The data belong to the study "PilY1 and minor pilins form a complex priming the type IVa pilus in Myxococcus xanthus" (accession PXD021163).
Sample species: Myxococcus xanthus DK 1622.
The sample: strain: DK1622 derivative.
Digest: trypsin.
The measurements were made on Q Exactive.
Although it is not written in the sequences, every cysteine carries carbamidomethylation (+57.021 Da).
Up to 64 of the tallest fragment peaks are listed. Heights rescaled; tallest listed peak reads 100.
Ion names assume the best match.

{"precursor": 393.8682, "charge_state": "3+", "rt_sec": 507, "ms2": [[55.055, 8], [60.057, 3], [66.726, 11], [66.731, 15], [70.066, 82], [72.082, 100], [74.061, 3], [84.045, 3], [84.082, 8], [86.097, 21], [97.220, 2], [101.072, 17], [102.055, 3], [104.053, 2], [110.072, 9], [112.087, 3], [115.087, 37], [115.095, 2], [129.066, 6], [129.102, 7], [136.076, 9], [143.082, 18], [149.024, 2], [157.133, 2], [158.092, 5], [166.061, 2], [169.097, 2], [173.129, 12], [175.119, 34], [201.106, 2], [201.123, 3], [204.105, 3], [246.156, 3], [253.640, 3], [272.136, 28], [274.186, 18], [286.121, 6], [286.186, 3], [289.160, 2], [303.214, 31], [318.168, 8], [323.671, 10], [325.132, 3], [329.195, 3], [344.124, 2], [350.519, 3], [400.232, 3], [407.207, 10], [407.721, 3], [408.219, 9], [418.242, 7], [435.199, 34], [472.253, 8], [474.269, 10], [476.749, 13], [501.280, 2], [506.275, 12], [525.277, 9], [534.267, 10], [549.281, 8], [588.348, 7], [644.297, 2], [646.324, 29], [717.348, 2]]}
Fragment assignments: 175.119 y1, 303.214 y2, 418.242 y3, 549.281 y4, 323.671 y5(2+), 272.136 b2, 435.199 b3, 534.267 b4, 158.092 y1-NH3, 286.186 y2-NH3, 400.232 y3-H2O, 407.207 a3, 506.275 a4, 70.066 immonium P, 72.082 immonium V, 84.082 immonium K-NH3, 104.053 immonium M, 112.087 immonium R-NH3, 136.076 immonium Y
First choice: RDYVPMDKR (very high)
Mods: none; Matched intensity: 54%; Bond coverage: 7 of 8; From protein: Citrate synthase (gltA, Q1D6L0); Species: Myxococcus xanthus; Observed mass: 1178.583 Da